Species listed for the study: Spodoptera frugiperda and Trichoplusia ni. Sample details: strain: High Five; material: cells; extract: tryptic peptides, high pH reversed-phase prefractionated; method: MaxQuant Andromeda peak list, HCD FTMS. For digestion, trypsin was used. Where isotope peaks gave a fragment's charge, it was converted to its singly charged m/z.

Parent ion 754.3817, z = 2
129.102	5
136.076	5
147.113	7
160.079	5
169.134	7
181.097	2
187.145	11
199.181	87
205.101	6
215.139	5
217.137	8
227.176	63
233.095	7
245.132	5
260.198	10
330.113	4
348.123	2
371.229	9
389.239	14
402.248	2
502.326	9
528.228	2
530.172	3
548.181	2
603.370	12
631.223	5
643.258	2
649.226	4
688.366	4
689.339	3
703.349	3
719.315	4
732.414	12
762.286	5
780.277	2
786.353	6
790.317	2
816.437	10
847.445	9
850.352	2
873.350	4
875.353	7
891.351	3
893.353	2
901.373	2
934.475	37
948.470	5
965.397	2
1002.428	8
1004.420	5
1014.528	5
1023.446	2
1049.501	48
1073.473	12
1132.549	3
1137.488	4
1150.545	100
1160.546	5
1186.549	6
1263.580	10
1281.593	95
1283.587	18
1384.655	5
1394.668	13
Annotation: 1150.545 y(10), 1281.593 y(11), 199.181 a(2), 227.176 b(2), 1049.501 y(9), 934.475 y(8), 389.239 y(3), 1394.668 y(12), 732.414 y(6), 603.370 y(5), 187.145 int TI-CO, 260.198 y(2), 1263.580 y(11)-H2O, 847.445 y(7), 371.229 y(3)-H2O, 502.326 y(4), 217.137 int LM-CO, 233.095 int MT, 147.113 y(1), 205.101 int MT-CO, 129.102 y(1)-H2O, 215.139 int TI, 245.132 int LM, 330.113 int MTD-H2O, 1132.549 y(10)-H2O, 689.339 y(12)-NH3²⁺, 348.123 int MTD
Peptide call: ILMTDSDETIELK
Estimated probability: 99%
Calculated mass: 1506.7487 Da
Precursor mass error: +0.1 ppm
Bonds covered: 12 of 12
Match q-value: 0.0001
Stretches of unproven order: none